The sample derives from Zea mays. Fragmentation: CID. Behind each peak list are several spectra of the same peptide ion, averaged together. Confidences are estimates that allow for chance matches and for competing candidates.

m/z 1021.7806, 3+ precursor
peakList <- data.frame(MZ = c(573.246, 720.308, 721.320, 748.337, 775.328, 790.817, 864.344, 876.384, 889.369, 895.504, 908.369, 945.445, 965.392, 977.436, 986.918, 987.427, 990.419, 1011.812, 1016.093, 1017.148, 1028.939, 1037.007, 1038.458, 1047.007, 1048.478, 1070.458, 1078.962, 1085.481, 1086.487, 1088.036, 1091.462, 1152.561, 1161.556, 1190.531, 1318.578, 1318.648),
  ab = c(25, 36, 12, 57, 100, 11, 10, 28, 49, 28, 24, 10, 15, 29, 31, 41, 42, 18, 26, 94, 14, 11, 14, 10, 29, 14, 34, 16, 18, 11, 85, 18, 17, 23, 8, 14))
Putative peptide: TNLDEFGMGSTTEGSAFQVTTNPWDDSR
Posterior probability: 0.90
Chemical formula: C129H191N35O50S
Monoisotopic mass: 3062.3200 Da
Explained intensity: 43%
Source protein: Glutamyl-tRNA(Gln) amidotransferase subunit A, chloroplastic/mitochondrial (GATA, B6U151)
Position in protein: 164-191
Taxon: Zea mays
Stretches of unproven order: T1-E5, G7-M8, S10-F17, P23-R28
Peaks accounted for: 573.246 [b5], 720.308 [b6], 721.320 [b6+i], 775.328 [y6], 889.369 [y7], 908.369 [b8], 965.392 [b9], 990.419 [y8], 1016.093 [prec-17^3], 1091.462 [y9], 1190.531 [y10], 1318.578 [y11]